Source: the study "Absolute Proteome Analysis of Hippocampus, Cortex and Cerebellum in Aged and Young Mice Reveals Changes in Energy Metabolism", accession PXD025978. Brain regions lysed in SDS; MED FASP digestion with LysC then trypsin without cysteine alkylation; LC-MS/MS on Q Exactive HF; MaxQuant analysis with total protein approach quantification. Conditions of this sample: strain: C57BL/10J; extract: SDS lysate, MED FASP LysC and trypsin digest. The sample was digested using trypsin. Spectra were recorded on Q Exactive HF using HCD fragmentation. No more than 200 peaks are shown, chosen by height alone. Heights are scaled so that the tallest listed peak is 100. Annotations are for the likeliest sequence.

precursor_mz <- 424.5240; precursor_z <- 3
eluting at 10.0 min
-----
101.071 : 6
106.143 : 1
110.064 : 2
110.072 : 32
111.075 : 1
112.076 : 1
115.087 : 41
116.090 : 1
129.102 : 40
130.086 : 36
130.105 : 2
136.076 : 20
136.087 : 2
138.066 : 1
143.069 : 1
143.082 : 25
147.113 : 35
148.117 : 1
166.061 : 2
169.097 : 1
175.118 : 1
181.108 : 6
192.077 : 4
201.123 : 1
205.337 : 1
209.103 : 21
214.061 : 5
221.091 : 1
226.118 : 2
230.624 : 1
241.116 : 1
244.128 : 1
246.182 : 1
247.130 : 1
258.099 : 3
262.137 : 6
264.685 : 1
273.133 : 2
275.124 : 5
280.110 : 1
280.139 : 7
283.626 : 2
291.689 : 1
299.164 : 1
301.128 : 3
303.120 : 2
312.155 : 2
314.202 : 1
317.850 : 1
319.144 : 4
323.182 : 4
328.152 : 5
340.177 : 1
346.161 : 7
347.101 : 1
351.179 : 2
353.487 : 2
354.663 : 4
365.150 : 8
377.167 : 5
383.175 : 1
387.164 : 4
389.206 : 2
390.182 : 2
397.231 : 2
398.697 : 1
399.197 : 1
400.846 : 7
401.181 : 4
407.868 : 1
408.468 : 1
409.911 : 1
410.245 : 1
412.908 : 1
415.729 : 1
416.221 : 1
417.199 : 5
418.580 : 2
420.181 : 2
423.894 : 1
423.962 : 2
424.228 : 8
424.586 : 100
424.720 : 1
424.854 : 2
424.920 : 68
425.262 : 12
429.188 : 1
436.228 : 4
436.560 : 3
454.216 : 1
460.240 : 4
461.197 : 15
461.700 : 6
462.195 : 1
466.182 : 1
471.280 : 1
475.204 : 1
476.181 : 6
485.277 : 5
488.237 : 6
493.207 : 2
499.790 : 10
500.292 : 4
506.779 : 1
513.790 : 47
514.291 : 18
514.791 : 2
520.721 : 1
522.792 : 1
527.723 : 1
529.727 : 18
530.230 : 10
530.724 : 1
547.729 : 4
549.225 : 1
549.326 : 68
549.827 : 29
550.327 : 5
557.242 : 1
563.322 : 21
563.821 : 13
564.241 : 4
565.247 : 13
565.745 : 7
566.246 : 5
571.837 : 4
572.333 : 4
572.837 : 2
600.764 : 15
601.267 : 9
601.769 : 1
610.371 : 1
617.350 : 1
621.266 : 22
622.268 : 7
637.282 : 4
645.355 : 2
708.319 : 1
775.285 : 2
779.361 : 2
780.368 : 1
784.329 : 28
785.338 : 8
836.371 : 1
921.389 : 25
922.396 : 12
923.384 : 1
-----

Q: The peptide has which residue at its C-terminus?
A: Residue: lysine (K).

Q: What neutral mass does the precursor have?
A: The neutral mass is 1270.550 Da, from (m/z − 1.00728) × 3.

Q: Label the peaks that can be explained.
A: imm. Q (101.071), imm. H (110.072), imm. H isotope (111.075), a2 (115.087), a2 isotope (116.090), y1-H2O (129.102), y1-NH3 (130.086), y1-H2O isotope (130.105), imm. Y (136.076), b2 (143.082), y1 (147.113), y1 isotope (148.117), int. AH-CO (181.108), int. AH (209.103), int. YG (221.091), y2-H2O (244.128), int. HH-CO (247.130), y2 (262.137), int. HY-CO (273.133), int. HH (275.124), int. AAH (280.139), int. HY (301.128), a4 (323.182), int. AHH (346.161), int. QCD (347.101), b4 (351.179), y9+++ (353.487), b7++ (354.663), y3 (365.150), y10+++ (377.167), b8++ (390.182), y11+++ (400.846), y11+++ isotope (401.181), int. AAHH (417.199), int. HYGA (429.188), b9++ (454.216), a5 (460.240), y8++ (461.197), y8++ isotope (461.700), y4-H2O (475.204), y4-NH3 (476.181), b5 (488.237), y4 (493.207), y9-H2O++ (520.721), y9++ (529.727), y9++ isotope (530.230), y5 (564.241), y10++ (565.247), y10++ isotope (565.745), y10++ 2nd isotope (566.246), y11++ (600.764), y11++ isotope (601.267), y11++ 2nd isotope (601.769), y6 (621.266), y6 isotope (622.268), b7 (708.319), b8 (779.361), b8 isotope (780.368), y7 (784.329), y7 isotope (785.338), y8 (921.389), y8 isotope (922.396)

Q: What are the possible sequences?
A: AAAHHYGAQCDK (almost certain)